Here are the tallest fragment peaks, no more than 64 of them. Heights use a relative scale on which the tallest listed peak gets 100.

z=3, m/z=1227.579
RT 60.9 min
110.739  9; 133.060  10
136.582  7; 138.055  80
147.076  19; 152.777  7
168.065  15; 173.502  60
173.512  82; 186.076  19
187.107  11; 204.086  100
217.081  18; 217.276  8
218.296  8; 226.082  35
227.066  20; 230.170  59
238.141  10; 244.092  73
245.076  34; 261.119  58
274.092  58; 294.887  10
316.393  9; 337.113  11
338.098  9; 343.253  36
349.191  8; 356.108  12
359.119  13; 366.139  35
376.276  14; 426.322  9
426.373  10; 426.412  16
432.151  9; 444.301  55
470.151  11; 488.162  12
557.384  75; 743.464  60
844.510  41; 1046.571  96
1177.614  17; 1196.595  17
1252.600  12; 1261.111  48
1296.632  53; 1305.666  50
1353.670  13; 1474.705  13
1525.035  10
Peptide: [TMT6plex]-LTLWTSDMQGDGEEQNK[TMT6plex]EALQDVEDENQ
Chance of being right: 0.99
Runners-up: none close
Mods: a TMT 6/10/11-plex tag on the N-terminus and a TMT 6/10/11-plex tag on K17
Formula: C148[13C]8H244N38[15N]2O60S
Theoretical neutral mass: 3679.7201 Da
Share of listed intensity explained: 56%
Cleavages seen: 14 of 27
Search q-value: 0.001
Protein's organism: Homo sapiens
Observed mass: 3679.715 Da
Order not shown by the fragments: S6-D7, G10-K17, L20-D22, V23-E26
Explained peaks: 147.076 [y1], 217.081 [int(ED-28)], 227.066 [int(ED-18)], 230.170 [intact tag], 244.092 [y2-17], 245.076 [int(ED)], 261.119 [y2], 343.253 [b1], 359.119 [int(DEN)], 432.151 [int(DMQG)], 444.301 [b2], 488.162 [y4-17], 557.384 [b3], 743.464 [b4], 844.510 [b5], 1046.571 [b7], 1177.614 [b8], 1196.595 [b17^2+], 1252.600 [b18-17^2+], 1261.111 [b18^2+], 1296.632 [b19^2+], 1305.666 [b9], 1474.705 [b22^2+]

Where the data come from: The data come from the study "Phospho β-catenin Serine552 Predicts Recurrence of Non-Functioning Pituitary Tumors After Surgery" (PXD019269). Source species: Homo sapiens. For digestion, trypsin was used. Setup: LTQ Orbitrap, HCD.